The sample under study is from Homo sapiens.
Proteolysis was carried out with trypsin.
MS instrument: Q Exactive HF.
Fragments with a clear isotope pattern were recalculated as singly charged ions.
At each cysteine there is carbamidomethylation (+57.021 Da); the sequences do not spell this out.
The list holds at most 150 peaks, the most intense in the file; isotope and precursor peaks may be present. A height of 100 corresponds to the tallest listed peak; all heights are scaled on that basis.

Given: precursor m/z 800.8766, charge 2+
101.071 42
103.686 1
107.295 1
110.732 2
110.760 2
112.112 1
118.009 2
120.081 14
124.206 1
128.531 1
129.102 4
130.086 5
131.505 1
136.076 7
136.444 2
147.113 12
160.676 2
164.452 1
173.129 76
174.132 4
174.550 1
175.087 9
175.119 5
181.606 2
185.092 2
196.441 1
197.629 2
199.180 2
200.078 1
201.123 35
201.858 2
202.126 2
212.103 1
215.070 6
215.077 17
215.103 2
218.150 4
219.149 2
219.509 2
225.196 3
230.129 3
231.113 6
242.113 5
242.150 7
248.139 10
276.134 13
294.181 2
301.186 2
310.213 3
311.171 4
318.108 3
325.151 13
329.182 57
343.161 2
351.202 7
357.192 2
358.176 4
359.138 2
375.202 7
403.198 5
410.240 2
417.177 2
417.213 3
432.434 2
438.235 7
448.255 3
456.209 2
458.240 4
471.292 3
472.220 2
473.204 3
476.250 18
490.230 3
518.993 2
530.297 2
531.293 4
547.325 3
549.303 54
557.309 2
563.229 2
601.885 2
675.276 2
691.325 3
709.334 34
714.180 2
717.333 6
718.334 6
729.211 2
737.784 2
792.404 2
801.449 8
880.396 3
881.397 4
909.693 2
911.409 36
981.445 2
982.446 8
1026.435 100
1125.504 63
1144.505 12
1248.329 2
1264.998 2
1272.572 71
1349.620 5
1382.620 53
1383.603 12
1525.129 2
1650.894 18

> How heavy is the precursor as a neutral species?
In daltons, 1599.739, from (m/z − 1.00728) × 2.

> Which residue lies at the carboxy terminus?
Lysine, symbol K.

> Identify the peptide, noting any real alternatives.
SIQFVDW(+15.99)CPTGFK, 90%

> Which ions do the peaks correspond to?
y1 147.11, y2 294.18, y3 351.20, y5 549.30, y6 709.33, y7 911.41, y7²⁺ 456.21, y8 1026.44, y9 1125.50, y10 1272.57, b2 201.12, b3 329.18, b4 476.25, y1-H2O 129.10, y1-NH3 130.09, y5-H2O 531.29, y6-H2O 691.33, y11-H2O 1382.62, y11-NH3 1383.60, b3-H2O 311.17, b4-H2O 458.24, b5-H2O 557.31, a2 173.13, a3 301.19, a4 448.26, internal VD 215.10, internal IQ 242.15, internal QF-CO 248.14, internal QF 276.13, internal DW(+15.99) 318.11, internal CPT 359.14, internal QFV 375.20, internal PTGF 403.20, internal VDW(+15.99) 417.18, internal QFVD 490.23, immonium Q 101.07, immonium F 120.08, a2 13C 174.13, b2 13C 202.13

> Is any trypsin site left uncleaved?
None.

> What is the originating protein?
Tubulin alpha-1B chain (TUBA1B, P68363), residues 340 to 352 (shared; other genes: 1).

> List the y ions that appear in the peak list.
y1, y2, y3, y5, y6, y7, y8, y9 and y10.